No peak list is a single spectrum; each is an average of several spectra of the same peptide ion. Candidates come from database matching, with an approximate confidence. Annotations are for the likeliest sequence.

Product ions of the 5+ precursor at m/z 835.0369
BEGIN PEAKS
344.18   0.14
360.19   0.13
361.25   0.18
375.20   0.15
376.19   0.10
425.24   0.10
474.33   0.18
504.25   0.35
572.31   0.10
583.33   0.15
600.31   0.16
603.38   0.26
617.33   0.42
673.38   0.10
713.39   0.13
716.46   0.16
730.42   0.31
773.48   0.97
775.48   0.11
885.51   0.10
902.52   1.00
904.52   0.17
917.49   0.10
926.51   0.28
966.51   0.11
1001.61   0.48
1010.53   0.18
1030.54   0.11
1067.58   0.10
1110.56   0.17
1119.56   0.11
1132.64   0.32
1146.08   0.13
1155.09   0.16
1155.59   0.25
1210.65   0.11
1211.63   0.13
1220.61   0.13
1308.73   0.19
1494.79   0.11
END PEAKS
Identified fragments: 361.25 is y3+ | 474.33 is y4+ | 603.38 is y5+ | 716.46 is y6+ | 773.48 is y7+ | 902.52 is y8+ | 1001.61 is y9+ | 1132.64 is y10+ | 375.20 is b3+ | 504.25 is b4+ | 617.33 is b5+ | 730.42 is b6+ | 917.49 is b25+++ | 600.31 is b5-NH3+ | 713.39 is b6-NH3+ | 344.18 is internal-ELT | 425.24 is internal-PVID
Rank 1: FINELLPVIDSLDRALEVADKAN[Deamidated]PDMSAMVEGIELTLK (0.90)
Elemental formula: C184H304N44O61S2; Calculated monoisotopic mass: 4170.1480 Da; Intensity explained: 63%; Bond coverage: 13 of 37; From protein: Protein GrpE (grpE, P09372); Order not shown by the fragments: F1-N3, P7-D25, M26-A28, T36-K38

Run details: Source organism: Escherichia coli. Fragmentation | HCD.